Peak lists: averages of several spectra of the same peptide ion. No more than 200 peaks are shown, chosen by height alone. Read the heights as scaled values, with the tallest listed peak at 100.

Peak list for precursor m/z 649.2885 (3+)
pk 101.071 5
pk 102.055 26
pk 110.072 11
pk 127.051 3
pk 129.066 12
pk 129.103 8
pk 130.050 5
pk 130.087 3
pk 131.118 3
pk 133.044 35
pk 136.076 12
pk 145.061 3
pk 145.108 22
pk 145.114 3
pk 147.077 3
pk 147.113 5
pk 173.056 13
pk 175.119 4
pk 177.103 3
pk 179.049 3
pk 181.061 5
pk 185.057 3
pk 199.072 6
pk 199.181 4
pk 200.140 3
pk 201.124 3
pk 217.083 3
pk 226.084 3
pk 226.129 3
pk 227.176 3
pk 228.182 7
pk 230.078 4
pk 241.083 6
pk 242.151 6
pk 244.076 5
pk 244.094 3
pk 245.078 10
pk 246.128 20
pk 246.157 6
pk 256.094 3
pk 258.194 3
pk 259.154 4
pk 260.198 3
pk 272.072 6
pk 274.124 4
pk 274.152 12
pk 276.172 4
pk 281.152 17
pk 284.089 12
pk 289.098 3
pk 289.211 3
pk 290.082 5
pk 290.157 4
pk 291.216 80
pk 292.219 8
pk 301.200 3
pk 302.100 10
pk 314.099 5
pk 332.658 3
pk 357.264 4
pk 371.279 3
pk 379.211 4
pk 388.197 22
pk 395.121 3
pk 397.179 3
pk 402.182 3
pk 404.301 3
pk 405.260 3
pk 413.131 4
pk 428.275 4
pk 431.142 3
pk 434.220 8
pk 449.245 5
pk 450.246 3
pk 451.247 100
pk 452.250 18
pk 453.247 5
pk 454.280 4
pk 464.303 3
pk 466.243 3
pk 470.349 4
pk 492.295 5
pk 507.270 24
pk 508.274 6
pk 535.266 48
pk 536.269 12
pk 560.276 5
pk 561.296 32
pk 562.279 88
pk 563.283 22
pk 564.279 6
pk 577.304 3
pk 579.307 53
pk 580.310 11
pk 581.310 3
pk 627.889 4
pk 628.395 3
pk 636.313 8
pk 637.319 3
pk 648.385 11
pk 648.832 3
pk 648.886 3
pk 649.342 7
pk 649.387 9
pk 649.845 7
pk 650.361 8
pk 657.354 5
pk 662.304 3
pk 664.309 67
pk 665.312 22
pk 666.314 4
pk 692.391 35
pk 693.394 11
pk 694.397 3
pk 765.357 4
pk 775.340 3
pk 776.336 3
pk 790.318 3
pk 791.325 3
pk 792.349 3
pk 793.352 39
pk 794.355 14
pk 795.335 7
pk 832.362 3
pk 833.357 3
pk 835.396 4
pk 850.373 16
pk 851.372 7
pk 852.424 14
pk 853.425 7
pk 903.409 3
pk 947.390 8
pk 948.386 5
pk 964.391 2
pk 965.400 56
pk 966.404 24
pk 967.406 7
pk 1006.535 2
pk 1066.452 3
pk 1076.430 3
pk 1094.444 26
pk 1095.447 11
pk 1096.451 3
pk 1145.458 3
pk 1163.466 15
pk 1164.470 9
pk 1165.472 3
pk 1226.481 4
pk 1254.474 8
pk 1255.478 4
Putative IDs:
#1 [+144.1021]-ENFEEGDEC[+57.0215]IQC[+57.0215]K[+144.1021] - 99%
Calculated mass: 1944.8437 Da
Explained intensity: 77%
Bond coverage: 12 of 12
Order not shown by the fragments: none
Explained peaks: 291.216 y1+, 451.247 y2+, 226.129 y2++, 579.307 y3+, 290.157 y3++, 692.391 y4+, 852.424 y5+, 274.152 b1+, 388.197 b2+, 535.266 b3+, 664.309 b4+, 793.352 b5+, 850.373 b6+, 965.400 b7+, 1094.444 b8+, 1254.474 b9+, 434.220 y2-NH3+, 561.296 y3-H2O+, 562.279 y3-NH3+, 835.396 y5-NH3+, 775.340 b5-H2O+, 832.362 b6-H2O+, 947.390 b7-H2O+, 1076.430 b8-H2O+, 246.157 a1+, 507.270 a3+, 636.313 a4+, 765.357 a5+, 1066.452 a8+, 1226.481 a9+, 145.061 internal-GD-CO, 173.056 internal-GD, 217.083 internal-DE-CO, 242.151 internal-IQ, 245.078 internal-DE, 246.128 internal-C[+57.0215]I-CO, 272.072 internal-EC[+57.0215]-H2O, 274.124 internal-C[+57.0215]I, 284.089 internal-EGD-H2O, 289.098 internal-QC[+57.0215], 290.082 internal-EC[+57.0215], 302.100 internal-EGD, 402.182 internal-C[+57.0215]IQ, 431.142 internal-EEGD, 101.071 immonium Q, 102.055 immonium E, 133.044 immonium C(cam), 145.108 tag ion, 292.219 y1+ isotope, 452.250 y2+ isotope, 453.247 y2+ 2nd isotope, 508.274 a3+ isotope, 536.269 b3+ isotope, 563.283 y3-NH3+ isotope, 564.279 y3-NH3+ 2nd isotope, 580.310 y3+ isotope, 581.310 y3+ 2nd isotope, 637.319 a4+ isotope, 665.312 b4+ isotope, 666.314 b4+ 2nd isotope, 693.394 y4+ isotope, 694.397 y4+ 2nd isotope, 776.336 b5-H2O+ isotope, 794.355 b5+ isotope, 833.357 b6-H2O+ isotope, 851.372 b6+ isotope, 853.425 y5+ isotope, 948.386 b7-H2O+ isotope, 966.404 b7+ isotope, 967.406 b7+ 2nd isotope, 1095.447 b8+ isotope, 1096.451 b8+ 2nd isotope, 1255.478 b9+ isotope

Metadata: Source species: Plasmodium falciparum. The fragmentation method was HCD.